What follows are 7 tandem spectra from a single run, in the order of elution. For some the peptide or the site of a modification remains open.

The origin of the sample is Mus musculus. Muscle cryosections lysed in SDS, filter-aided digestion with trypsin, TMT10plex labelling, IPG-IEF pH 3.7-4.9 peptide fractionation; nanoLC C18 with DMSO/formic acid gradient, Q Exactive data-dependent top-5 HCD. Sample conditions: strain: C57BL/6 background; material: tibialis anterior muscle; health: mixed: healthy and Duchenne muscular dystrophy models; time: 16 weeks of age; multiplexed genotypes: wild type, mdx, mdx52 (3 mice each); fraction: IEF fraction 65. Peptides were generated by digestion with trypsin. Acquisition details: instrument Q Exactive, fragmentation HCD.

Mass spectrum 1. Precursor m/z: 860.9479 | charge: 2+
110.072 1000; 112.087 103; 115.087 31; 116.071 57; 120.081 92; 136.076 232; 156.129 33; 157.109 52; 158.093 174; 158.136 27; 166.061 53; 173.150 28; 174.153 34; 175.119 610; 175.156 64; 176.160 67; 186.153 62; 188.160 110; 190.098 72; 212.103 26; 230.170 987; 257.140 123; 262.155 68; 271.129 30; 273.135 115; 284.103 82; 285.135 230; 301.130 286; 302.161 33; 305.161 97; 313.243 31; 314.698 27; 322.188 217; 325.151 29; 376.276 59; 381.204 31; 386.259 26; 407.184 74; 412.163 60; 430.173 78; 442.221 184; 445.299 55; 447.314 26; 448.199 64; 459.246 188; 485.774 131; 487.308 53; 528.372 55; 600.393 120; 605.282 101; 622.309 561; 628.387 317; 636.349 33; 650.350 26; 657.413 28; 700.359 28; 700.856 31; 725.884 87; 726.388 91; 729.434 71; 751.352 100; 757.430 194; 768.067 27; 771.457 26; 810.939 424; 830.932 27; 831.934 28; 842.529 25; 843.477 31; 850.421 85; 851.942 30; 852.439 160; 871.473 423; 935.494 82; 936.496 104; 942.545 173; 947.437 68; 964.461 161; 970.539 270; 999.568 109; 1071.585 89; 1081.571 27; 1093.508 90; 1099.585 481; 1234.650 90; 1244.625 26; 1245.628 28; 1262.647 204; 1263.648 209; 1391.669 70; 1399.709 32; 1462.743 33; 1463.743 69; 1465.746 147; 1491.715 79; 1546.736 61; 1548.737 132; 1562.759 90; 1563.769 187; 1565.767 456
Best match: [TMT6plex]-GLK[Succinyl]ENVEYHFR, probability 0.90
Formula: C75[13C]4H118N19[15N]O23; Theoretical neutral mass: 1719.8783 Da; Error: +1.7 ppm; Cleavages seen: 8 of 10; Species: Mus musculus
Matched peaks:
ion	m/z
y1	175.12
y2	322.19
y3	459.25
y4	622.31
y5	751.35
y6	850.42
y7	964.46
y8	1093.51
b3	628.39
b4	757.43
b5	871.47
b6	970.54
b6²⁺	485.77
b7	1099.59
b8	1262.65
b9	1399.71
b9²⁺	700.36
y1-H2O	157.11
y1-NH3	158.09
y2-NH3	305.16
y3-NH3	442.22
y4-NH3	605.28
y7-NH3	947.44
b7-H2O	1081.57
b8-H2O	1244.63
b8-NH3	1245.63
a3	600.39
a4	729.43
a5	843.48
a6	942.55
a7	1071.59
a8	1234.65
precursor-H2O²⁺	851.94
precursor-NH3²⁺	852.44
internal HF-CO	257.14
internal YH-CO	273.14
internal HF	285.14
internal YH	301.13
internal EYH-H2O	412.16
internal EYH	430.17
internal YHF	448.20
Imm-H	110.07
Imm-R-NH3	112.09
Imm-F	120.08
Imm-Y	136.08
cleaved tag	230.17
b9²⁺+i	700.86
b8+i	1263.65

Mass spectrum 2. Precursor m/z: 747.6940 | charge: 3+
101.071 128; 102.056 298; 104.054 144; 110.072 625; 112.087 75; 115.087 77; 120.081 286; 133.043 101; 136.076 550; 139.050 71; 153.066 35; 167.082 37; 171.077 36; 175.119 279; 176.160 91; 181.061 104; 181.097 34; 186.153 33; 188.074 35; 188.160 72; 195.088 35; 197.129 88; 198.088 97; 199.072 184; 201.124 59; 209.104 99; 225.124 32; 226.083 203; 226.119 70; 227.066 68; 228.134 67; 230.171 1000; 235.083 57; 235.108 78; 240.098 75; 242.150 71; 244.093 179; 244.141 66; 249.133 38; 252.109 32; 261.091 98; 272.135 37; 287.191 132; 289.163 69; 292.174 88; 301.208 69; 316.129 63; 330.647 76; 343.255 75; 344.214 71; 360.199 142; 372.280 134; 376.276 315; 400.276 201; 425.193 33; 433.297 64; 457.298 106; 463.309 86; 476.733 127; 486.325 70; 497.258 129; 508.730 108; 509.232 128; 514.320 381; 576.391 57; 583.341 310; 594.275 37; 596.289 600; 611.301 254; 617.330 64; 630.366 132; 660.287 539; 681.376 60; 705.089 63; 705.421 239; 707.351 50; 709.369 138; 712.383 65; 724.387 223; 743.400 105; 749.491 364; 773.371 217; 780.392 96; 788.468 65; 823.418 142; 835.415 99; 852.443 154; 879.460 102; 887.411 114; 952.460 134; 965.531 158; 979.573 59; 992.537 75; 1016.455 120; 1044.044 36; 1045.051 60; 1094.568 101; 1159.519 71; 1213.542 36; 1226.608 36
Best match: [TMT6plex]-M[Oxidation]EGD[Dehydrated]LNEMEIQLNHANR, probability 0.80 or [TMT6plex]-M[Oxidation]E[Dehydrated]GDLNEMEIQLNHANR, probability 0.10
These differ only in where the modification sits.
Matched peaks, taking the likeliest candidate:
ion	m/z
y1	175.12
y2	289.16
y3	360.20
y4	497.26
y4²⁺	249.13
y5	611.30
y6	724.39
y7	852.44
y8	965.53
y9	1094.57
b4	660.29
b5	773.37
b6	887.41
b7	1016.46
y2-NH3	272.14
y5-NH3	594.28
y6-NH3	707.35
y7-NH3	835.42
b4-CH4SO	596.29
b5-CH4SO	709.37
b6-CH4SO	823.42
b7-CH4SO	952.46
Imm-Q	101.07
Imm-E	102.06
Imm-M	104.05
Imm-H	110.07
Imm-R-NH3	112.09
cleaved tag	230.17

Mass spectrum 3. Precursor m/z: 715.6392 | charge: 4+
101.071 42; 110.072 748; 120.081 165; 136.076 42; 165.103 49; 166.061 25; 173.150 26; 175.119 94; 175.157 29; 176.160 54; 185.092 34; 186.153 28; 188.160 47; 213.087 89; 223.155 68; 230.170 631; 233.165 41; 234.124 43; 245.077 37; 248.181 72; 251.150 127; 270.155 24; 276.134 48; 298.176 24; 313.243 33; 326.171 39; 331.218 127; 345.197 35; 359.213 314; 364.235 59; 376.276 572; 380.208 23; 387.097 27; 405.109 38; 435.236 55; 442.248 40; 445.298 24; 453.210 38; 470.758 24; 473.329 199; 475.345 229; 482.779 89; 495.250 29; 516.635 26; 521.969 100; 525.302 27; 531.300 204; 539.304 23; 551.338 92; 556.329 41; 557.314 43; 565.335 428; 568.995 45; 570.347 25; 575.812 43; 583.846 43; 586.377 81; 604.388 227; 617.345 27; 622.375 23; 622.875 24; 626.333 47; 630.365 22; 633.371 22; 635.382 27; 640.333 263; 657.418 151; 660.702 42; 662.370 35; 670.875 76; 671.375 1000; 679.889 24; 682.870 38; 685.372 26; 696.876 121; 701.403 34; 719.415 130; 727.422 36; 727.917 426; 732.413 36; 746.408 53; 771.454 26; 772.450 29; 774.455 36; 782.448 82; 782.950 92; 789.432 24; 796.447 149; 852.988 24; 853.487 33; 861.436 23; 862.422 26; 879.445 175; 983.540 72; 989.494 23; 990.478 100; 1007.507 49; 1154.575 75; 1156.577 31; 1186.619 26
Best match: [TMT6plex]-EPTQSK[TMT6plex]PDLHLFQC[Carbamidomethyl]DEVK[TMT6plex] at M+1, probability 0.99
Formula: C118[13C]12H207N28[15N]3O38S; Theoretical neutral mass: 2857.5253 Da; Cleavages seen: 14 of 17; Species: Mus musculus
Matched peaks:
ion	m/z
y1	376.28
y2	475.35
y3	604.39
y4	719.42
y5	879.45
y6	1007.51
y7	1154.58
b1	359.21
b3	557.31
b4	685.37
b6²⁺	565.34
b8²⁺	671.38
b9²⁺	727.92
b10²⁺	796.45
b10³⁺	531.30
b11²⁺	852.99
b11³⁺	569.00
b13³⁺	660.70
y3-H2O	586.38
y4-H2O	701.40
y5-H2O	861.44
y5-NH3	862.42
y6-H2O	989.49
y6-NH3	990.48
y6-H2O²⁺	495.25
b3-H2O	539.30
b6-H2O²⁺	556.33
b8-H2O²⁺	662.37
a1	331.22
internal PD-CO	185.09
internal PD	213.09
internal LH-CO	223.16
internal DE	245.08
internal LH	251.15
internal FQ	276.13
internal PDL	326.17
internal LHL	364.24
internal C[Carbamidomethyl]DE-H2O	387.10
internal C[Carbamidomethyl]DE	405.11
internal SK[TMT6plex]	445.30
internal K[TMT6plex]PD	570.35
internal PTQSK[TMT6plex]	771.45
Imm-Q	101.07
Imm-H	110.07
Imm-F	120.08
cleaved tag	230.17
b11²⁺+i	853.49

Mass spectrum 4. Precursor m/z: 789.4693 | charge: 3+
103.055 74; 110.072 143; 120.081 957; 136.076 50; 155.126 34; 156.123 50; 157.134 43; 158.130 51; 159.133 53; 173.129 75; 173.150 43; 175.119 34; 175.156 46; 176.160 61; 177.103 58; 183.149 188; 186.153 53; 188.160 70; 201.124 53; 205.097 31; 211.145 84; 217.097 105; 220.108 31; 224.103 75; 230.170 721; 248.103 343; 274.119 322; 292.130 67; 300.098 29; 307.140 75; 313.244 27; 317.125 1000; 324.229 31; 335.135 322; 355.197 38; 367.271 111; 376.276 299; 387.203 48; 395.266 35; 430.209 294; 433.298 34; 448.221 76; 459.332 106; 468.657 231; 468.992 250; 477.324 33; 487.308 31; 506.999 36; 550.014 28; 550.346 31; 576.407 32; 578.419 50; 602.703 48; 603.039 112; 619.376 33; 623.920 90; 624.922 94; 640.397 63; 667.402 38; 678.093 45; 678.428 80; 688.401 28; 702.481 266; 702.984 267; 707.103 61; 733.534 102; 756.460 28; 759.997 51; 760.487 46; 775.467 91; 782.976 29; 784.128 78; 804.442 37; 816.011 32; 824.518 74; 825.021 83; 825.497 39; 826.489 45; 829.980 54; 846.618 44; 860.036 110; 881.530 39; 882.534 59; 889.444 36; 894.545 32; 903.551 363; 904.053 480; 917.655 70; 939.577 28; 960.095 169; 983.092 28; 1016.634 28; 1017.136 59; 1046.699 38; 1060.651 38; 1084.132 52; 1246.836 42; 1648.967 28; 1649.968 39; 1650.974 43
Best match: [TMT6plex]-SIESETVRTSEAIK[TMT6plex]K[TMT6plex] at M+1, probability 0.70
Matched peaks:
ion	m/z
y1	376.28
y2	733.53
y2²⁺	367.27
y3	846.62
y4	917.66
y4²⁺	459.33
y5	1046.70
cleaved tag	230.17

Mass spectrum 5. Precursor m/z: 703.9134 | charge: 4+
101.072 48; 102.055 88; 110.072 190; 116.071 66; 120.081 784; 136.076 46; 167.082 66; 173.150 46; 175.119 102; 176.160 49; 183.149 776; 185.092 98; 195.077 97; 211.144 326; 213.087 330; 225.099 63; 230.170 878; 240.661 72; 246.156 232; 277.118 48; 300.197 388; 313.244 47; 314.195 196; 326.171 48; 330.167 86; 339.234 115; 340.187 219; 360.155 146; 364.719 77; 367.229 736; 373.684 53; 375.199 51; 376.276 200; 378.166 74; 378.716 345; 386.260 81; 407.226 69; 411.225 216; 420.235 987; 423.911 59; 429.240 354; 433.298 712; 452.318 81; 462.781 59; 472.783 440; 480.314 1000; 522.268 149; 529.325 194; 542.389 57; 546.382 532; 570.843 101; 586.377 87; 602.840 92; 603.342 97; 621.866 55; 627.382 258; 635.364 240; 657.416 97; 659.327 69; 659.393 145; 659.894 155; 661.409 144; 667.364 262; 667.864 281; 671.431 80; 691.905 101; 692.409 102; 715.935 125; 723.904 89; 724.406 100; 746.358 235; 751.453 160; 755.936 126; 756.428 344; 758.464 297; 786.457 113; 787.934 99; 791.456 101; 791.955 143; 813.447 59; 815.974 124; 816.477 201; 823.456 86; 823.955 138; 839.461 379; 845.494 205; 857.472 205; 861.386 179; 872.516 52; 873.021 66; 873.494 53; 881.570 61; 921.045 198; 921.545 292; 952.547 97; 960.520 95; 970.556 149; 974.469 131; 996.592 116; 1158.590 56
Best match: [TMT6plex]-HLFETLPIEALK[TMT6plex]DSPDIGK[TMT6plex] at M+2, probability 0.99
Formula: C121[13C]12H215N26[15N]3O36; Theoretical neutral mass: 2809.6198 Da; Cleavages seen: 18 of 18; Species: Mus musculus
Matched peaks:
ion	m/z
y1	376.28
y2	433.30
y3	546.38
y4	661.41
y5	758.46
y6	845.49
y7	960.52
y8²⁺	659.39
y9²⁺	715.94
y10²⁺	751.45
y11²⁺	815.97
y12²⁺	872.52
y13²⁺	921.05
b1	367.23
b2	480.31
b2²⁺	240.66
b3	627.38
b3²⁺	314.20
b4	756.43
b4²⁺	378.72
b5	857.47
b5²⁺	429.24
b6	970.56
b5-H2O	839.46
b5-H2O²⁺	420.24
b6-H2O	952.55
a1	339.23
a2	452.32
internal SP-H2O	167.08
internal LP-CO	183.15
internal SP	185.09
internal LP	211.14
internal PD	213.09
internal FE	277.12
internal PDI	326.17
internal PIE	340.19
internal FET-H2O	360.16
internal FET	378.17
internal PIEA	411.23
internal ALK[TMT6plex]	542.39
internal LK[TMT6plex]D	586.38
internal ALK[TMT6plex]D	657.42
internal EALK[TMT6plex]	671.43
internal PIEALK[TMT6plex]	881.57
Imm-E	102.06
Imm-H	110.07
Imm-F	120.08
cleaved tag	230.17
y8²⁺+i	659.89
y11²⁺+i	816.48
y12²⁺+i	873.02
y13²⁺+i	921.55

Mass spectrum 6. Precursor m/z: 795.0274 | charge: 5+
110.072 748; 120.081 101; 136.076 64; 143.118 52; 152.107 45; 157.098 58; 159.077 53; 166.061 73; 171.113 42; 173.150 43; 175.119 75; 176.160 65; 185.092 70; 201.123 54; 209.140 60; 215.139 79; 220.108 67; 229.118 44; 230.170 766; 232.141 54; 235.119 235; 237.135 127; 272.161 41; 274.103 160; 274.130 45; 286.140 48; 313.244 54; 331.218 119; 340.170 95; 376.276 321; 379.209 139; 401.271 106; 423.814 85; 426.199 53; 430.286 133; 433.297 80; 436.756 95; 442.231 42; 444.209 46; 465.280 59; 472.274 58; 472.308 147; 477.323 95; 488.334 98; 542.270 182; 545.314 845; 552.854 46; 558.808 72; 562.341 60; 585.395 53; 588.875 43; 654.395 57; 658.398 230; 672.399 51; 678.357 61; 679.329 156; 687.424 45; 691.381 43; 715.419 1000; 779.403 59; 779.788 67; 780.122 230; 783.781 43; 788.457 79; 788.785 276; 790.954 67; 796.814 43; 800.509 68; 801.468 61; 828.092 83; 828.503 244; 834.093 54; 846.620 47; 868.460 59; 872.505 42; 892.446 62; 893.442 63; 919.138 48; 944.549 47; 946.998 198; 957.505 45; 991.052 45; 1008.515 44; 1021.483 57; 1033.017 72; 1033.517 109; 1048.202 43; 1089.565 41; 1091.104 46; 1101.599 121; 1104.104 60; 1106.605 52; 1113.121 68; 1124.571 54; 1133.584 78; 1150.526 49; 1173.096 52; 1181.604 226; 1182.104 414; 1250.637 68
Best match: [TMT6plex]-TVDLGLTGDLGVVHPSLGDSANK[TMT6plex]LEENVHYFGR at M+3, probability 0.99
Formula: C170[13C]8H281N45[15N]2O55; Theoretical neutral mass: 3967.0845 Da; Cleavages seen: 19 of 32; Species: Mus musculus
Matched peaks:
ion	m/z
y1	175.12
y2	232.14
y3	379.21
y4	542.27
y5	679.33
y5²⁺	340.17
y7	892.45
y8	1021.48
y9	1150.53
y14²⁺	947.00
y16²⁺	1033.02
y17²⁺	1089.57
y19²⁺	1181.60
b1	331.22
b2	430.29
b3	545.31
b4	658.40
b5	715.42
b6	828.50
b9	1101.60
y18-NH3²⁺	1124.57
y19-NH3²⁺	1173.10
a5	687.42
a6	800.51
internal LG-CO	143.12
internal GV	157.10
internal TG	159.08
internal LG	171.11
internal PS	185.09
internal SL	201.12
internal VH-CO	209.14
internal LT	215.14
internal DL	229.12
internal HP	235.12
internal VH	237.14
internal GLT	272.16
internal TGD	274.10
internal DLG	286.14
internal NK[TMT6plex]	472.31
internal NK[TMT6plex]L	585.40
Imm-H	110.07
Imm-F	120.08
Imm-Y	136.08
cleaved tag	230.17
y7+i	893.44
y16²⁺+i	1033.52
y19²⁺+i	1182.10

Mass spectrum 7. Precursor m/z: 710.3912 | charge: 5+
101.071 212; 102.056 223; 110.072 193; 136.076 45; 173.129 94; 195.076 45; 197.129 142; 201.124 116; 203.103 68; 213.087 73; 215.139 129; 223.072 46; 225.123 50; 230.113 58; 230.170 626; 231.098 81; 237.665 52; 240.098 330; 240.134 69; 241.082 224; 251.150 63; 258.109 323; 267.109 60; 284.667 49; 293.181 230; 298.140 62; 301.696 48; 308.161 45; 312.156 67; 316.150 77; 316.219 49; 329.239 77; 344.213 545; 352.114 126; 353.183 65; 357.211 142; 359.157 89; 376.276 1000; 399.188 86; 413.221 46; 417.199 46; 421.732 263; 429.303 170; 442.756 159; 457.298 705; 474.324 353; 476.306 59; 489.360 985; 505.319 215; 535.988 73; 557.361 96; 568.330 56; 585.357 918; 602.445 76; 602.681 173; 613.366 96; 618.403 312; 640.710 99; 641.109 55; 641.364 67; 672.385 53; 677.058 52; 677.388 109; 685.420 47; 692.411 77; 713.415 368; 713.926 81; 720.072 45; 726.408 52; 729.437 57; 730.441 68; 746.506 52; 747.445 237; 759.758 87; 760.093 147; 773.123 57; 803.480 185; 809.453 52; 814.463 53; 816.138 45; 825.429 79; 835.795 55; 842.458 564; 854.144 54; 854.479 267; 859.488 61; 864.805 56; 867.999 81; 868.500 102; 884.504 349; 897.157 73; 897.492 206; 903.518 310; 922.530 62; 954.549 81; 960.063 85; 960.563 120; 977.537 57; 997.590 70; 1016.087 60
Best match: [TMT6plex]-NLQQEISDLTEQ[Deamidated]IAEGGK[TMT6plex]HIHELEK[TMT6plex], probability 0.70 or [TMT6plex]-NLQQEISDLTEQIAEGGK[TMT6plex]HIHELEK[TMT6plex] at M+1, probability 0.20
Deamidation and a 13C precursor both add about 1 Da.
Matched peaks, taking the likeliest candidate:
ion	m/z
y1	376.28
y2	505.32
y3	618.40
y4	747.45
y5	884.50
y5²⁺	442.76
y6	997.59
y10²⁺	803.48
y10³⁺	535.99
y11²⁺	868.00
y12²⁺	903.52
y12³⁺	602.68
y13²⁺	960.06
y15³⁺	726.41
y16³⁺	760.09
b1	344.21
b2	457.30
b3	585.36
b4	713.42
b5	842.46
y4-H2O	729.44
y11-NH3²⁺	859.49
b3-NH3	568.33
b5-NH3	825.43
a1	316.22
a2	429.30
a3	557.36
a4	685.42
a5	814.46
internal IS-CO	173.13
internal LT-H2O	197.13
internal IS	201.12
internal TE-CO	203.10
internal TE-H2O	213.09
internal LT	215.14
internal QE-CO	230.11
internal TE	231.10
internal QE-H2O	240.10
internal HI	251.15
internal QE	258.11
internal HE	267.11
internal ISD-H2O	298.14
internal ISD	316.15
internal SDLT	417.20
Imm-Q	101.07
Imm-E	102.06
Imm-H	110.07
cleaved tag	230.17
y11²⁺+i	868.50
y13²⁺+i	960.56